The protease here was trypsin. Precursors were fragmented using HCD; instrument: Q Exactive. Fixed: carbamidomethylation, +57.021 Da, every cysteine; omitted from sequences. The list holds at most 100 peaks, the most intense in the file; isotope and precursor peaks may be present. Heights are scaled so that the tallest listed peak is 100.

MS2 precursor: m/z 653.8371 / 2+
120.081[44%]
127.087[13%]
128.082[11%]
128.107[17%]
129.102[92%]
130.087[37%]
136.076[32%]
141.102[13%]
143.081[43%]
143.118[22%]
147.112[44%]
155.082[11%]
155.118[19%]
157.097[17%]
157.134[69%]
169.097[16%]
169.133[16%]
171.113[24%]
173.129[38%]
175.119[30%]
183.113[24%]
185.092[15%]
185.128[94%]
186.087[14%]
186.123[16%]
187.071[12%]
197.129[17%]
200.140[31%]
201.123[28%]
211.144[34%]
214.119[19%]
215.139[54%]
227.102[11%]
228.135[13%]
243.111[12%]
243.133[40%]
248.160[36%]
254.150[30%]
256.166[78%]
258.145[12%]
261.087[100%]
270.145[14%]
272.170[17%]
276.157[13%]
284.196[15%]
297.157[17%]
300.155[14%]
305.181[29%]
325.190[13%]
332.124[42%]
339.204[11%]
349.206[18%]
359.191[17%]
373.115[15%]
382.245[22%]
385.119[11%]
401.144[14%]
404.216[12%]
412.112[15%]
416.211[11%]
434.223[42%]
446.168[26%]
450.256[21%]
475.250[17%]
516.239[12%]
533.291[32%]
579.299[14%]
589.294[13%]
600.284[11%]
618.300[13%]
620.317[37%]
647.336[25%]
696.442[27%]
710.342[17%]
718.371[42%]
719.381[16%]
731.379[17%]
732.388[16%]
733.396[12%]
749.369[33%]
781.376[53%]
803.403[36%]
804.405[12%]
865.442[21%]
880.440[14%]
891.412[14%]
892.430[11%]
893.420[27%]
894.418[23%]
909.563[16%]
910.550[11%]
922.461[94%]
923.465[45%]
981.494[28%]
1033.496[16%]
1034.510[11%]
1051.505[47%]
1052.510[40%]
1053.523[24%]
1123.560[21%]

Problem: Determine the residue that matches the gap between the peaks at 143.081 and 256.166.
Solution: The match is leucine or isoleucine (L/I): gap 113.085, residue mass 113.084.

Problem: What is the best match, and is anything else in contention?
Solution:
- AALEGFANVEGTK (high)

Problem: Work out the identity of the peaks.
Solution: 147.112 y1, 248.160 y2, 305.181 y3, 434.223 y4, 533.291 y5, 647.336 y6, 718.371 y7, 865.442 y8, 922.461 y9, 1051.505 y10, 143.081 b2, 256.166 b3, 589.294 b6, 129.102 y1-H2O, 130.087 y1-NH3, 416.211 y4-H2O, 1033.496 y10-H2O, 300.155 LEG internal, 120.081 immonium F, 719.381 y7 M+1, 923.465 y9 M+1, 1052.510 y10 M+1, 1053.523 y10 M+2
Another precursor seems to contribute: LAAATVAMETTTK (2+), giving 185.128 b2, 349.206 y3, 450.256 y4, 579.299 y5, 710.342 y6, 781.376 y7, 880.440 y8, 981.494 y9, 1123.560 y11